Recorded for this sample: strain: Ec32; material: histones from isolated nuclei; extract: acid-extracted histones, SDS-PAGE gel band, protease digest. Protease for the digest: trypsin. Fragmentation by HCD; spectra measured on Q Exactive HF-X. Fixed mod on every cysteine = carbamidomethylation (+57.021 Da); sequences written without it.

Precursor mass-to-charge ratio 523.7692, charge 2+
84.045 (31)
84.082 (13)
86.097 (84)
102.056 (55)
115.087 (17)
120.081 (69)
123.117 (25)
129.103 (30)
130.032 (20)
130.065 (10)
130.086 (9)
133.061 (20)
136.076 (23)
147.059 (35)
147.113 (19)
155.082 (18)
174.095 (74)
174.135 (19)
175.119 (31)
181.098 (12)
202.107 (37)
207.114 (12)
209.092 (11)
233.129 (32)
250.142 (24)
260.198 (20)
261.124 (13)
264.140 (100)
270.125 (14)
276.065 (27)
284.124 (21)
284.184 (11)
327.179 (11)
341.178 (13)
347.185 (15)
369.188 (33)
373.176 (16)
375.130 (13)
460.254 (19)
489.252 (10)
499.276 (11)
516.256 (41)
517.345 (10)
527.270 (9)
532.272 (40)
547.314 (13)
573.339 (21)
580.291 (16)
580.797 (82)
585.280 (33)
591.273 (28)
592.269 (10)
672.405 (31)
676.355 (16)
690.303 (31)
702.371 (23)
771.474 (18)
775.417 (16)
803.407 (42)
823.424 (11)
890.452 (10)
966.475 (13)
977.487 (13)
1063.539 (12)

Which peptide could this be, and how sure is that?
DCVVLGVER [near certain]

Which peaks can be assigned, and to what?
86.097: imm. L/I
102.056: imm. E
672.405: y6
84.045: imm. E-H2O
175.119: y1
276.065: b2
573.339: y5
460.254: y4
771.474: y7
375.130: b3

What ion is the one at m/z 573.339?
m/z 573.339: y5, the last 5 residues (LGVER), charge 1+.

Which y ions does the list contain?
y1, y4, y5, y6 and y7.

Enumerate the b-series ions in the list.
b2 and b3.

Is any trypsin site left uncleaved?
Zero missed sites.